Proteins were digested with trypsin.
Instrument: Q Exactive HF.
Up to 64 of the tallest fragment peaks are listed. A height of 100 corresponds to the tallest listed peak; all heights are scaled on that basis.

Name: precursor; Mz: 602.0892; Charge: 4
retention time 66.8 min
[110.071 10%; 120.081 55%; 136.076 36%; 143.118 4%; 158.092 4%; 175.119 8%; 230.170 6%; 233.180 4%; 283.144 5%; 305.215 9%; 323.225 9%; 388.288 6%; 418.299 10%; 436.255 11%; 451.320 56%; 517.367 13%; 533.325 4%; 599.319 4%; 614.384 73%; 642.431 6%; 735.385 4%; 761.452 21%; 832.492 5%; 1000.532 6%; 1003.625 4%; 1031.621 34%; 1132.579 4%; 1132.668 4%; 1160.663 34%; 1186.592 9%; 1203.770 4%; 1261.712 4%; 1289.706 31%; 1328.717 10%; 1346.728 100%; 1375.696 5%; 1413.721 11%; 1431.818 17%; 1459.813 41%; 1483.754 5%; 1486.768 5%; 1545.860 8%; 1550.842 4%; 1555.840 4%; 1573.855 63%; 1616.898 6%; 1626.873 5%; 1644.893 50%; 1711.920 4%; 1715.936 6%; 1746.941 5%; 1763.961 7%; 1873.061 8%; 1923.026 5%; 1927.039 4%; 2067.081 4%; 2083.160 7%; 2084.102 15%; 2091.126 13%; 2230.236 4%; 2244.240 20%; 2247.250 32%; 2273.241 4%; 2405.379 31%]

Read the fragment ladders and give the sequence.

Precursor m/z 602.0892, charge 4+, neutral mass 2404.328 Da.

In the y series, reading runs from the C-terminus and begins at water plus a proton (19.018):
y1 451.320: +432.302 = K(+304.21)
y2 614.384: +163.064 = Y
y3 761.452: +147.068 = F
y4 832.492: +71.040 = A
The whole peptide (MH+) lies 1572.84 above the last y ion, matching a stretch of undetermined residues

b ladder, starting at 1.007 for a proton, read from the N-terminus:
b1 436.255: +435.248 = M with the terminal +304.21
b2 599.319: +163.064 = Y
b3 1031.621: +432.302 = K(+304.21)
b4 1160.663: +129.042 = E
b5 1289.706: +129.043 = E
b6 1346.728: +57.022 = G
b7 1459.813: +113.085 = L/I
b8 1573.855: +114.042 = N
b9 1644.893: +71.038 = A
Beyond the last b ion, up to the whole peptide (MH+, less water): 742.43 = a stretch of undetermined residues

matched_peptide = [+304.2071]-MYK[+304.2071]EEGLNAFYK[+304.2071]; calculated_mass = 2404.328 Da. Telling L from I takes more than these masses.

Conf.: 99%
Peak annotations: b6 = 1346.728; y2 = 614.384; b8 = 1573.855; y1 = 451.320; Imm-F = 120.081; b9 = 1644.893; b7 = 1459.813; Imm-Y = 136.076; b3 = 1031.621; b4 = 1160.663; b5 = 1289.706; y3 = 761.452; a7 = 1431.818; b1 = 436.255; b6-H2O = 1328.717; cleaved tag = 305.215; a8 = 1545.860; a9 = 1616.898; b9-H2O = 1626.873; y4 = 832.492; b2 = 599.319; a4 = 1132.668; a5 = 1261.712; a3 = 1003.625; b8-H2O = 1555.840